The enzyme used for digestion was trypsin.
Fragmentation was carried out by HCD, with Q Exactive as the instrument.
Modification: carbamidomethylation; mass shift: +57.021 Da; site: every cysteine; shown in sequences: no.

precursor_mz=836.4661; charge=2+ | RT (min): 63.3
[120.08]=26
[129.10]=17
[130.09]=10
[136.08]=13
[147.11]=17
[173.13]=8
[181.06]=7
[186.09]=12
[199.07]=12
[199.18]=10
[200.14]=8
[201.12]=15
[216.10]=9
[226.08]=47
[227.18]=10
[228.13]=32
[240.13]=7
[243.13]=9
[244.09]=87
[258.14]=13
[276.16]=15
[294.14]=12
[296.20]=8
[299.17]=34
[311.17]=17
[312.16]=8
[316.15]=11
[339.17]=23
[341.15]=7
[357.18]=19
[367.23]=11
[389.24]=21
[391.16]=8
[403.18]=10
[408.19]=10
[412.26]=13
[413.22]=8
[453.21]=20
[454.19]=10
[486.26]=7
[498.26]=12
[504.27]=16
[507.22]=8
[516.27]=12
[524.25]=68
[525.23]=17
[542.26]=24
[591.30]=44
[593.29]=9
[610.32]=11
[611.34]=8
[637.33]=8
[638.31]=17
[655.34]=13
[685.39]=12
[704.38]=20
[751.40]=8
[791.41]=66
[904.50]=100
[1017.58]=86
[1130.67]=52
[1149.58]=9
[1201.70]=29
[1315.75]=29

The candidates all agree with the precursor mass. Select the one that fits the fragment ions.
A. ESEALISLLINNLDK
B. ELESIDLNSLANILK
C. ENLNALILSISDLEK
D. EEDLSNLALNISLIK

Selected: C, ENLNALILSISDLEK. Ion types: b and y; matched: 1 for A, 2 for B, 16 for C and 1 for D.

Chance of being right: 0.99
Fragment ions:
129.10,y1-H2O
130.09,y1-NH3
147.11,y1
173.13,internal LS-CO
186.09,internal NA
199.18,internal LI-CO
200.14,internal NL-CO
201.12,internal LS
216.10,a2
226.08,b2-H2O
227.18,internal LI
228.13,internal NL
243.13,internal LE
244.09,b2
258.14,y2-H2O
276.16,y2
299.17,internal LNA
316.15,internal ISD
339.17,b3-H2O
357.18,b3
389.24,y3
403.18,internal SISD
412.26,internal LNAL
413.22,internal NLNA
453.21,b4-H2O
454.19,b4-NH3
486.26,y4-H2O
504.27,y4
524.25,b5-H2O
525.23,b5-NH3
542.26,b5
591.30,y5
637.33,b6-H2O
638.31,b6-NH3
655.34,b6
704.38,y6
751.40,b7-NH3
791.41,y7
904.50,y8
1017.58,y9
1130.67,y10
1201.70,y11
1315.75,y12